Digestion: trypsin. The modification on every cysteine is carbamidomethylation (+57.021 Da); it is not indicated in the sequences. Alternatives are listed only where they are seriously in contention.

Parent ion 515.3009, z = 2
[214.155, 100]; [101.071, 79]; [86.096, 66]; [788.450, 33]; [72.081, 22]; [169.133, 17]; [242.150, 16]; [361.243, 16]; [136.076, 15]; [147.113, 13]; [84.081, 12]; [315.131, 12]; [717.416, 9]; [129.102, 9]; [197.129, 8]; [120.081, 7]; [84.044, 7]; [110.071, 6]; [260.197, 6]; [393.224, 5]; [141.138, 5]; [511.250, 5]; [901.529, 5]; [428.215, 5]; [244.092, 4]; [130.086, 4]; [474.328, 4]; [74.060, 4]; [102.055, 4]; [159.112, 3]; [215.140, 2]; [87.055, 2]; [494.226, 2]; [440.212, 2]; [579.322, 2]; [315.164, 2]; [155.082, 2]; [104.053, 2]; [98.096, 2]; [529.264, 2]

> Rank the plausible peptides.
QLDAILQTK
Confidence: high
Could also be: none in contention

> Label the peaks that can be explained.
Imm-T = 74.060 | Imm-Q-NH3 = 84.044 | Imm-K-NH3 = 84.081 | Imm-L/I = 86.096 | a1 = 101.071 | y1-H2O = 129.102 | y1-NH3 = 130.086 | y1 = 147.113 | a2 = 214.155 | b2 = 242.150 | b4 = 428.215 | y7 = 788.450 | y8 = 901.529

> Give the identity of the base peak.
Ion: a2. m/z: 214.155. Corresponds to the first 2 residues (QL), charge 1+, minus CO.